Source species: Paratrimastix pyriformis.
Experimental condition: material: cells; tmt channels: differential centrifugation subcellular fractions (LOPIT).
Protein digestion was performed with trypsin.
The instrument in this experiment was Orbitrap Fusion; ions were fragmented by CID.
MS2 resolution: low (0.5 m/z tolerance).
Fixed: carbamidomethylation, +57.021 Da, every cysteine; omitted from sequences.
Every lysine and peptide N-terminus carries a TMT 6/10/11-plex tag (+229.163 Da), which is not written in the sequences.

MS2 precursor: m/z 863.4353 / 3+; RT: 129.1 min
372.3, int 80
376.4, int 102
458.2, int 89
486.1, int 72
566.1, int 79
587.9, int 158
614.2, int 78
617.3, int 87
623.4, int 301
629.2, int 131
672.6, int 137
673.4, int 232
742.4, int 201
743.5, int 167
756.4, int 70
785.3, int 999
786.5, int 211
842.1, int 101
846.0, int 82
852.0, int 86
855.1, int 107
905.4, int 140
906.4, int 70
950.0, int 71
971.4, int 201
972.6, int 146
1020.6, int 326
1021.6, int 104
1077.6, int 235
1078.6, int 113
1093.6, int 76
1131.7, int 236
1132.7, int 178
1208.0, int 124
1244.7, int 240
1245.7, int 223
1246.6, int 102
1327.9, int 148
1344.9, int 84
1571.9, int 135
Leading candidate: DGQVLYDGPAVLCWPAGTFHR 99%
Modified residues: only the fixed ones; Precursor error: -0.2 ppm; Intensity explained: 63%; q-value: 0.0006; Protein: Uncharacterized protein (PAPYR_9314, A0ABQ8U8M2); Protein's organism: Paratrimastix pyriformis; Observed mass: 2587.284 Da
Fragment annotation: {"486.1": "y8(2+)", "566.1": "y9(2+)", "587.9": "b9(2+)", "617.3": "y5", "629.2": "b4", "672.6": "y11(2+)", "742.4": "b5", "756.4": "y13(2+)", "785.3": "y7", "905.4": "b6", "906.4": "b6+i", "971.4": "y8", "972.6": "y8+i", "1020.6": "b7", "1021.6": "b7+i", "1077.6": "b8", "1078.6": "b8+i", "1131.7": "y9", "1132.7": "y9+i", "1208.0": "b20(2+)", "1244.7": "y10", "1344.9": "b11"}